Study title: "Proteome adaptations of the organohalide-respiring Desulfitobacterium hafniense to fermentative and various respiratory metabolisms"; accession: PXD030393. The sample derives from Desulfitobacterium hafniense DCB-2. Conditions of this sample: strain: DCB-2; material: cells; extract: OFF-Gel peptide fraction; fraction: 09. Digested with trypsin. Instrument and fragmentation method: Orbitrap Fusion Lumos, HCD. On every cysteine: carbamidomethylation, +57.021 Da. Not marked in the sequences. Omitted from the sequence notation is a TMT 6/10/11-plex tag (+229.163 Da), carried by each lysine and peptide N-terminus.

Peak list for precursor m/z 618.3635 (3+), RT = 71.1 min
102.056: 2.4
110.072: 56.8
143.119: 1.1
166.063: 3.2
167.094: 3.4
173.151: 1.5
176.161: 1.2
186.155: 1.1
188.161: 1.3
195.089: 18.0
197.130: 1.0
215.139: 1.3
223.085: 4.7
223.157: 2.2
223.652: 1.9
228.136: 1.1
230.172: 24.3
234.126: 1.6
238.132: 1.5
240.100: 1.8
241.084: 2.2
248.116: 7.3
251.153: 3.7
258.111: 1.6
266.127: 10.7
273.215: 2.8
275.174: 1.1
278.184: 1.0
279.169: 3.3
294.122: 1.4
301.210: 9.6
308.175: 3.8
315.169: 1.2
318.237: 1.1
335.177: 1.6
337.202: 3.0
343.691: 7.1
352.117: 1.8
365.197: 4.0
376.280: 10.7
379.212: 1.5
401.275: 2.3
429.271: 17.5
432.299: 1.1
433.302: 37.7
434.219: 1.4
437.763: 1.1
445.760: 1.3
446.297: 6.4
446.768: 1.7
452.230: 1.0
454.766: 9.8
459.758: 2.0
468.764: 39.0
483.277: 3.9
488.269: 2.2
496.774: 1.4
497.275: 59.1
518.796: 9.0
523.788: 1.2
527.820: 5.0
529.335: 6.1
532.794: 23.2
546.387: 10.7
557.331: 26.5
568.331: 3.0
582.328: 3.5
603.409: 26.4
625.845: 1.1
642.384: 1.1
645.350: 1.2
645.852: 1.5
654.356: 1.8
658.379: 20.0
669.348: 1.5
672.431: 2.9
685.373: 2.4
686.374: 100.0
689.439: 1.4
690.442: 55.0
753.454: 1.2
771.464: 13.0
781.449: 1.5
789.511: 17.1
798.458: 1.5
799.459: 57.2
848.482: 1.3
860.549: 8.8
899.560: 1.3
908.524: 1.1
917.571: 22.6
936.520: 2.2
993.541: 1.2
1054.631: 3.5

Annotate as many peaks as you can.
[(376.280, "y1"), (433.302, "y2"), (546.387, "y3"), (603.409, "y4"), (690.442, "y5"), (789.511, "y6"), (860.549, "y7"), (917.571, "y8"), (1054.631, "y9"), (527.820, "y9²⁺"), (301.210, "b1"), (429.271, "b2"), (557.331, "b3"), (686.374, "b4"), (799.459, "b5"), (936.520, "b6"), (468.764, "b6²⁺"), (993.541, "b7"), (497.275, "b7²⁺"), (532.794, "b8²⁺"), (582.328, "b9²⁺"), (625.845, "b10²⁺"), (654.356, "b11²⁺"), (672.431, "y5-H2O"), (899.560, "y8-H2O"), (669.348, "b4-NH3"), (781.449, "b5-H2O"), (459.758, "b6-H2O²⁺"), (488.269, "b7-H2O²⁺"), (523.788, "b8-H2O²⁺"), (645.350, "b11-H2O²⁺"), (273.215, "a1"), (401.275, "a2"), (529.335, "a3"), (658.379, "a4"), (771.464, "a5"), (908.524, "a6"), (167.094, "int. HG-CO"), (195.089, "int. HG"), (223.157, "int. IH-CO"), (228.136, "int. GAV"), (240.100, "int. QE-H2O"), (251.153, "int. IH"), (258.111, "int. QE"), (266.127, "int. HGA"), (308.175, "int. IHG"), (315.169, "int. GAVS"), (365.197, "int. HGAV"), (379.212, "int. IHGA"), (102.056, "imm E"), (110.072, "imm H"), (230.172, "tag ion"), (645.852, "b11-H2O²⁺ 13C")]

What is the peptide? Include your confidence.
AQQEIHGAVSGLGK [0.99]

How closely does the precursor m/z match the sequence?
By calculation the m/z is 618.3597, which means an error of +6.2 ppm.

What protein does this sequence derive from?
Phage shock protein A, PspA (Dhaf_3317, B8G2I5), residues 148 to 161.